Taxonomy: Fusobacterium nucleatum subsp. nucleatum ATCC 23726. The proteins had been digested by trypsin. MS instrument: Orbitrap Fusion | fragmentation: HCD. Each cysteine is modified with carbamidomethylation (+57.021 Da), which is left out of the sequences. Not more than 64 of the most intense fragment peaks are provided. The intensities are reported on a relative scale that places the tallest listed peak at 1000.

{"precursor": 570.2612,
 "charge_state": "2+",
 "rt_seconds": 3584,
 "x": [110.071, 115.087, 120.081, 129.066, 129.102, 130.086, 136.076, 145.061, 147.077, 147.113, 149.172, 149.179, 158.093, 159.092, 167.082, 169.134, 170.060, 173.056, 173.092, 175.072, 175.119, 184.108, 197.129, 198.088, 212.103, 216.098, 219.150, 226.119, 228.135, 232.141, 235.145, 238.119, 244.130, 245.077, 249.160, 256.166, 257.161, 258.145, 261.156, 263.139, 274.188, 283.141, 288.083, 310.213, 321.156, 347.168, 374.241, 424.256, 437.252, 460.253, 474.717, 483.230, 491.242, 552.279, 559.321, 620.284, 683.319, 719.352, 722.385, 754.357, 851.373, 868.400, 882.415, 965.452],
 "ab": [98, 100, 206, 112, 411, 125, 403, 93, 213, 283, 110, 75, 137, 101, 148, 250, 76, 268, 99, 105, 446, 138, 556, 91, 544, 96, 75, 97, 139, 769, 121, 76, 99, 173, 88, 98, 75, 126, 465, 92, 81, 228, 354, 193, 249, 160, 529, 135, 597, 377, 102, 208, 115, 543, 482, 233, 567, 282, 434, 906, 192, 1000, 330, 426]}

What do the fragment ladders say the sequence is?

A precursor at m/z 570.2612 with charge 2+ means a neutral mass of 1138.508 Da.

y series, C-terminal residue first, counted from water plus a proton (19.018):
y1 175.119: +156.101 = R
y2 274.188: +99.069 = V
y3 437.252: +163.064 = Y
y4 552.279: +115.027 = D
y5 683.319: +131.040 = M
y6 754.357: +71.038 = A
y7 868.400: +114.043 = N
y8 965.452: +97.052 = P
Taking the last y ion from MH+ leaves 174.06 = tentatively S + S

Combined: [174.06 Da]PNAMDYVR. These steps give only the mass of each gap.

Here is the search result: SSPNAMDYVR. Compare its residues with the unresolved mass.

The gap of 174.06 is SS, calculated 174.064.
Calculated mass 1138.508 Da; observed 1138.508 Da.

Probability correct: 99%
Peak annotations: 175.119 [y1], 274.188 [y2], 437.252 [y3], 552.279 [y4], 683.319 [y5], 754.357 [y6], 868.400 [y7], 965.452 [y8], 483.230 [y8(2+)], 175.072 [b2], 158.093 [y1-17], 257.161 [y2-17], 851.373 [y7-17], 474.717 [y8-17(2+)], 147.077 [a2], 244.130 [a3], 283.141 [int PNA], 136.076 [imm Y]